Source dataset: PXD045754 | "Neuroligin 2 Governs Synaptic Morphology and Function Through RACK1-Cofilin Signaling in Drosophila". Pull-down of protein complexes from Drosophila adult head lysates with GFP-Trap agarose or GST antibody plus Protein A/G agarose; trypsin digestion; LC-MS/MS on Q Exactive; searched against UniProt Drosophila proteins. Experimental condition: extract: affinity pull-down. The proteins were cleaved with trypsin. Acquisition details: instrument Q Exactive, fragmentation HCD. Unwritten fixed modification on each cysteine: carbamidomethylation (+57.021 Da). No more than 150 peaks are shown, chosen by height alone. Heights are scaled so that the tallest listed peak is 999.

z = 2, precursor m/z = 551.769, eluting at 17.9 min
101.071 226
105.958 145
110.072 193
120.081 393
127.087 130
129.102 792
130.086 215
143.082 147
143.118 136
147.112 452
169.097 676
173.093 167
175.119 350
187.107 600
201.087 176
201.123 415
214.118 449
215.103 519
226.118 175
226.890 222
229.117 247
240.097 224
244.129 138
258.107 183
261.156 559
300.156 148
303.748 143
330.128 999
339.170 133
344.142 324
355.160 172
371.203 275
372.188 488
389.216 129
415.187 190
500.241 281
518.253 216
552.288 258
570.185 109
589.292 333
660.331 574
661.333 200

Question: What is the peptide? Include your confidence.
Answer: VDDLAAEQNK
Reliability: probable

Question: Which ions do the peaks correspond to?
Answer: 147.11 -> y1; 261.16 -> y2; 389.22 -> y3; 518.25 -> y4; 589.29 -> y5; 660.33 -> y6; 215.10 -> b2; 330.13 -> b3; 129.10 -> y1-H2O; 130.09 -> y1-NH3; 244.13 -> y2-NH3; 371.20 -> y3-H2O; 372.19 -> y3-NH3; 500.24 -> y4-H2O; 187.11 -> a2; 143.08 -> internal AA; 173.09 -> internal AE-CO; 201.09 -> internal AE; 201.12 -> internal DL-CO; 229.12 -> internal DL; 240.10 -> internal EQ-H2O; 258.11 -> internal EQ; 300.16 -> internal DLA; 344.14 -> internal DDL; 101.07 -> Imm-Q; 661.33 -> y6+i